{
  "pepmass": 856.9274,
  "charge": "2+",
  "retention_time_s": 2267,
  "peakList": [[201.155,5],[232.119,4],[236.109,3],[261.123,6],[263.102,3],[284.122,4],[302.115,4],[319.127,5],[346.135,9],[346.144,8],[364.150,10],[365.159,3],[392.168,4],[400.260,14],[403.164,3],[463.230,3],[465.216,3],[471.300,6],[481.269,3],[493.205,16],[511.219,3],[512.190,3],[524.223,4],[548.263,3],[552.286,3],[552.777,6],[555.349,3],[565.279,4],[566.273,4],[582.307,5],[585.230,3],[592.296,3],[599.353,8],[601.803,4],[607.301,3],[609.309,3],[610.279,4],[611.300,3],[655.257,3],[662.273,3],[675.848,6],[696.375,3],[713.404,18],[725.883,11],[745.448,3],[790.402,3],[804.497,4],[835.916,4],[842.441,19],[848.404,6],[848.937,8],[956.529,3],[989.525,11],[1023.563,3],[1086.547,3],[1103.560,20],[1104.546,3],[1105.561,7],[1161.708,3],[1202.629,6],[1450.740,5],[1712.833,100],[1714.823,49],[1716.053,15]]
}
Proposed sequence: DFTFVNFENQAKPR - 99%
Modified residues: none
Matched intensity: 56%
Bonds covered: 10 of 13
From protein: DegP/HtrA-family serine protease (CCNA_02846, A0A0H3CA51)
Residues: 191-204
Taxon: Caulobacter vibrioides
Identified fragments: {"b2": 263.102, "b3-H2O": 346.144, "b3": 364.150, "y3": 400.260, "y4": 471.300, "b4-H2O": 493.205, "b4": 511.219, "y9 2+": 552.286, "y5": 599.353, "b5": 610.279, "y6-NH3": 696.375, "y6": 713.404, "y12 2+": 725.883, "y13-H2O 2+": 790.402, "y7": 842.441, "precursor-NH3 2+": 848.404, "y8": 989.525, "y9-NH3": 1086.547, "y9": 1103.560, "y10": 1202.629, "y12": 1450.740, "precursor": 1712.833}

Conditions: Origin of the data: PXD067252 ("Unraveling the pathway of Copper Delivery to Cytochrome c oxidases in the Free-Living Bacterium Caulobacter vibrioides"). The sample analysed here came from Caulobacter vibrioides NA1000. Sample conditions: strain: NA1000; material: whole cells. Enzymatic digestion was performed using trypsin. Acquisition was done on timsTOF Pro.